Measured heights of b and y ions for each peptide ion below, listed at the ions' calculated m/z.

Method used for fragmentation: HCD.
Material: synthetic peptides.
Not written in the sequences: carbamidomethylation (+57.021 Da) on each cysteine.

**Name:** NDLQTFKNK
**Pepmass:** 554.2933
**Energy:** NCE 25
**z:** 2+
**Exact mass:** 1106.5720
Product m/z	RelativeIntensity	Ion
147.113	130	y1
230.077	640	b2
261.156	250	y2
343.161	520	b3
383.216	20	y6^2
389.251	110	y3
439.758	1000	y7^2
471.220	130	b4
497.272	260	y8^2
536.319	180	y4
572.267	100	b5
637.367	550	y5
719.336	60	b6
765.425	640	y6
847.431	40	b7
878.509	380	y7
961.474	110	b8
993.536	40	y8

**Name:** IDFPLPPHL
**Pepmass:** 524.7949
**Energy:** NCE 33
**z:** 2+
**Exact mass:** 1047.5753
Product m/z	RelativeIntensity	Ion
132.102	10	y1
229.118	230	b2
269.161	130	y2
337.205	160	y6^2
366.214	80	y3
376.187	30	b3
410.739	40	y7^2
463.266	1000	y4
473.239	20	b4
576.350	80	y5
673.403	130	y6
820.472	50	y7
917.488	10	b8
935.499	40	y8

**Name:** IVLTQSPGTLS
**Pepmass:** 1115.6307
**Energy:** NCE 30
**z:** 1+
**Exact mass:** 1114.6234
Product m/z	RelativeIntensity	Ion
213.160	220	b2
219.134	30	y2
326.244	100	b3
427.292	100	b4
474.256	1000	y5
555.350	40	b5
561.288	300	y6
642.382	120	b6

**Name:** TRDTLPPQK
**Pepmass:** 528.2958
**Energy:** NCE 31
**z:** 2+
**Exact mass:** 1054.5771
Product m/z	RelativeIntensity	Ion
147.113	230	y1
258.156	30	b2
342.687	300	b6^2
372.224	160	y3
391.214	40	b7^2
469.277	560	y4
474.231	40	b4
587.315	1000	b5
684.367	170	b6
798.436	50	y7
909.479	330	b8

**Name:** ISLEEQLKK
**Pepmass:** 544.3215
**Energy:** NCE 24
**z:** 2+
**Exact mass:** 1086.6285
Product m/z	RelativeIntensity	Ion
147.113	210	y1
201.123	370	b2
275.208	120	y2
314.207	20	b3
388.292	50	y3
443.250	70	b4
444.263	600	y7^2
487.779	1000	y8^2
516.350	60	y4
572.293	20	b5
645.393	200	y5
700.351	60	b6
774.436	370	y6
813.435	90	b7
887.520	570	y7
941.530	60	b8
974.552	530	y8

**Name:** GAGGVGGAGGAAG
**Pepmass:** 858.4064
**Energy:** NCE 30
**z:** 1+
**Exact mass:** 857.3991
Product m/z	RelativeIntensity	Ion
186.087	260	b3
243.109	580	b4
342.177	490	b5
399.199	720	b6
403.194	240	y6
456.220	450	b7
460.215	780	y7
517.237	1000	y8
527.257	610	b8
584.279	570	b9
641.300	440	b10
673.326	230	y10
712.337	950	b11
730.348	480	y11
783.374	600	b12

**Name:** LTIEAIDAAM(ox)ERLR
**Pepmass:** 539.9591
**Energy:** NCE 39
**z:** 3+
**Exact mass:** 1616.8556
Product m/z	RelativeIntensity	Ion
175.119	420	y1
215.139	1000	b2
222.656	58	y3^2
287.177	29	y4^2
288.203	130	y2
396.213	29	y6^2
431.732	609	y7^2
444.304	145	y3
489.245	145	y8^2
528.303	14	b5
545.787	159	y9^2
573.347	43	y4
581.306	420	y10^2
641.387	14	b6
645.827	464	y11^2
702.369	232	y12^2
752.893	101	y13^2
977.483	29	y8

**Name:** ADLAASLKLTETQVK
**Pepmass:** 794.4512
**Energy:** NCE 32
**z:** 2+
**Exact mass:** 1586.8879
Product m/z	RelativeIntensity	Ion
147.113	387	y1
187.071	129	b2
246.181	355	y2
300.155	1000	b3
371.193	645	b4
374.240	65	y3
442.230	226	b5
473.782	65	y8^2
475.287	355	y4
529.262	226	b6
573.840	194	y10^2
604.330	161	y5
609.359	323	y11^2
642.346	65	b7
644.877	355	y12^2
701.419	613	y13^2
705.378	484	y6
721.398	32	b14^2
758.933	97	y14^2
770.441	32	b8
818.462	742	y7
883.525	226	b9
946.557	742	y8
984.572	65	b10
1059.641	355	y9
1113.615	97	b11
1146.673	677	y10
1214.663	65	b12
1217.710	548	y11
1288.747	194	y12
1342.721	97	b13
1441.790	65	b14

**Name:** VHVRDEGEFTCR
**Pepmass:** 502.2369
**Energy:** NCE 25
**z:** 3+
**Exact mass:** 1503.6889
Product m/z	RelativeIntensity	Ion
237.135	250	b2
436.197	83	y3
461.723	167	b8^2
583.266	125	y4
585.254	83	y9^2
634.788	1000	y10^2
703.318	167	y11^2

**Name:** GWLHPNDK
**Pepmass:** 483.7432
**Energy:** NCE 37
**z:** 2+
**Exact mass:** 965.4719
Product m/z	RelativeIntensity	Ion
147.113	260	y1
244.108	690	b2
262.140	170	y2
376.183	310	y3
473.235	1000	y4
494.251	90	b4
610.294	180	y5
723.378	100	y6

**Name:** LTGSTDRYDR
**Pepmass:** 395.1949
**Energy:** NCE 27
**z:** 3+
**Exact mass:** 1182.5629
Product m/z	RelativeIntensity	Ion
175.119	180	y1
215.139	60	b2
305.159	100	y4^2
413.196	20	y6^2
456.712	40	y7^2
485.223	860	y8^2
535.747	1000	y9^2

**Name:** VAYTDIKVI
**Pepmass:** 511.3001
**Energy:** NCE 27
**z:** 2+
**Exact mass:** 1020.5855
Product m/z	RelativeIntensity	Ion
132.102	220	y1
171.113	1000	b2
231.170	150	y2
334.176	130	b3
344.716	10	y6^2
359.265	340	y3
396.219	20	b7^2
426.247	360	y7^2
435.224	60	b4
445.753	20	b8^2
472.349	240	y4
550.251	80	b5
587.376	380	y5
663.335	100	b6
688.424	640	y6
791.430	240	b7
851.487	950	y7
890.498	170	b8
922.524	480	y8

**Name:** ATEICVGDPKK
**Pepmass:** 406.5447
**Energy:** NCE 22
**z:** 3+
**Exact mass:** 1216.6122
Product m/z	RelativeIntensity	Ion
147.113	60	y1
173.092	360	b2
186.634	130	y3^2
272.658	40	y5^2
302.135	30	b3
322.192	40	y6^2
372.261	400	y3
402.208	250	y7^2
415.219	30	b4
458.750	490	y8^2
487.287	50	y4
523.271	1000	y9^2
544.309	380	y5
573.795	660	y10^2
575.249	50	b5
643.377	200	y6
803.408	280	y7
916.492	60	y8

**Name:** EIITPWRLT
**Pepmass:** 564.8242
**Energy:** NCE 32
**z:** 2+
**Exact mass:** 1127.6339
Product m/z	RelativeIntensity	Ion
120.066	50	y1
243.134	290	b2
336.695	290	y5^2
356.218	60	b3
387.219	40	y6^2
389.251	40	y3
457.266	40	b4
575.330	80	y4
672.383	1000	y5
773.430	500	y6
886.515	440	y7